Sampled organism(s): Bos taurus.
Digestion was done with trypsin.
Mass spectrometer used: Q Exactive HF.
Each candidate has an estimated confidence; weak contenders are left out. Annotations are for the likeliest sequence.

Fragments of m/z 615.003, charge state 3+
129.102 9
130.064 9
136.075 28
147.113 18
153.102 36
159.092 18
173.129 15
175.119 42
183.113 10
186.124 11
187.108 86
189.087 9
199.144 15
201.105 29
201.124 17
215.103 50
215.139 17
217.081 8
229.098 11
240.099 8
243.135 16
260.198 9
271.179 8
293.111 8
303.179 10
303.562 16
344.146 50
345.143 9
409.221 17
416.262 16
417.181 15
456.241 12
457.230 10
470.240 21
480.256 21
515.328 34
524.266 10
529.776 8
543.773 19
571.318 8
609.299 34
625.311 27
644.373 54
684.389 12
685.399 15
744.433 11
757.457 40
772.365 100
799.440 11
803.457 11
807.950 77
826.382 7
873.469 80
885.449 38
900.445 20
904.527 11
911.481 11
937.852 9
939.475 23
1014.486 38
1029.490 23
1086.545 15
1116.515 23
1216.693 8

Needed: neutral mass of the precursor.
From (m/z − 1.00728) × 3 we get 1841.987 Da.

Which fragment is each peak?
y1 175.12
a2 201.11
b2 229.10
y2 303.18
y3 416.26
b8++ 470.24
y4 515.33
b9++ 543.77
y5 644.37
y6 757.46
y13-NH3++ 799.44
y13++ 807.95
b7 826.38
y14++ 873.47
y7 904.53
a8 911.48
b8 939.48
b9 1086.55

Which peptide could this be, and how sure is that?
1. PMQDRPTLFLEVIQR (almost certain, 99%)

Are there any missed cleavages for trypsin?
Count: 0.

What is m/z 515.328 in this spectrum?
The peak at m/z 515.328 comes from y4, that is, the last 4 residues (VIQR), charge 1+.

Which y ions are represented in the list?
y1, y2, y3, y4, y5, y6, y7, y13 and y14.

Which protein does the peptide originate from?
4-hydroxyphenylpyruvate dioxygenase (HPD, Q5EA20), residues 339 to 353.